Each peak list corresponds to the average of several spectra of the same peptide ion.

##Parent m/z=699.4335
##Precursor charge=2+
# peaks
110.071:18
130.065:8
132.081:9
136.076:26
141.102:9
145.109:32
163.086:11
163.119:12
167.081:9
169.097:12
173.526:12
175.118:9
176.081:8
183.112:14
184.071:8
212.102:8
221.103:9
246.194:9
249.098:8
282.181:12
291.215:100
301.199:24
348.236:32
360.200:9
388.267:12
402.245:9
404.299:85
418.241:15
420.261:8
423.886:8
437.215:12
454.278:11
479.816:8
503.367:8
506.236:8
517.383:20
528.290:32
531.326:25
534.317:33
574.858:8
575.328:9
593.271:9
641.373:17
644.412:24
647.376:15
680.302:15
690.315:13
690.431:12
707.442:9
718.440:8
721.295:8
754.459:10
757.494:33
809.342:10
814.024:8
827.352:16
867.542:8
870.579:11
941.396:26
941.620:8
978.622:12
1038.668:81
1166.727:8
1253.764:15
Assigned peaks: 145.109 = intact tag, 175.118 = y1, 282.181 = internal PAI, 360.200 = b2, 418.241 = y4, 528.290 = b4, 531.326 = y5, 574.858 = y11-H2O^2+, 641.373 = b5, 644.412 = y6, 690.431 = prec-H2O^2+, 754.459 = b6, 757.494 = y7, 867.542 = b7, 870.579 = y8, 941.620 = y9, 1038.668 = y10, 1166.727 = y11
Proposed peptide: (+144.10)-SQPAILLLTAAR
Assignment confidence: 99%
Next best: none
Modified residues: an iTRAQ 4-plex tag on the N-terminus; Molecular formula: C60[13C]3H112N17[15N]O17; Calculated mass: 1396.8524 Da; Share of listed intensity explained: 32%; Cleavages seen: 9 of 11; Residues the ladder does not order: T9-A11

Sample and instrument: The sample originates from Plasmodium falciparum. Fragmented using HCD.